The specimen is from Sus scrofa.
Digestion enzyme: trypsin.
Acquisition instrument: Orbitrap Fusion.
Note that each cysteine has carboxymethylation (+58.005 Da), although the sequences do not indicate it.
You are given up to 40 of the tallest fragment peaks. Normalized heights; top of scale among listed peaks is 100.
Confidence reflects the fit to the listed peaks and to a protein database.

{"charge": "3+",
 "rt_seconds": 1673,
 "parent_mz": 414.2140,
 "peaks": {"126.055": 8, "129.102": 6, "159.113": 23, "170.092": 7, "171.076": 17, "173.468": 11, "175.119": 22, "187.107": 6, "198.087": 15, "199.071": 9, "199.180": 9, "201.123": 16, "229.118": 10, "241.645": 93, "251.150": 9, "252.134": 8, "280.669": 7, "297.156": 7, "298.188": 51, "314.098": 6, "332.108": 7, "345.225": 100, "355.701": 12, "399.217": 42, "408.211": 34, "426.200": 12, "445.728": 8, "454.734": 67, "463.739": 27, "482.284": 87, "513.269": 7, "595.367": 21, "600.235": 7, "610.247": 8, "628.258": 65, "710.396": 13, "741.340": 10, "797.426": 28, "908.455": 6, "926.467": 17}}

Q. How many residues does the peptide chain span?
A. Peptide length = 11 residues.

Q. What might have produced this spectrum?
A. QSVESDIHGLR
How sure: 99%

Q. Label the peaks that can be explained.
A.
SV-CO internal	159.11
y_1	175.12
SV internal	187.11
b_2-H2O	198.09
b_2-NH3	199.07
VE-CO internal	201.12
VE internal	229.12
y_4 2+	241.65
IH internal	251.15
b_3-H2O	297.16
y_5 2+	298.19
ESD-H2O internal	314.10
ESD internal	332.11
y_3	345.23
y_6 2+	355.70
y_7 2+	399.22
prec-H2O 3+	408.21
b_4-H2O	426.20
y_8-H2O 2+	454.73
y_8 2+	463.74
y_4	482.28
y_9 2+	513.27
y_5	595.37
b_6-H2O	628.26
y_6	710.40
b_7-H2O	741.34
y_7	797.43
y_8-H2O	908.46
y_8	926.47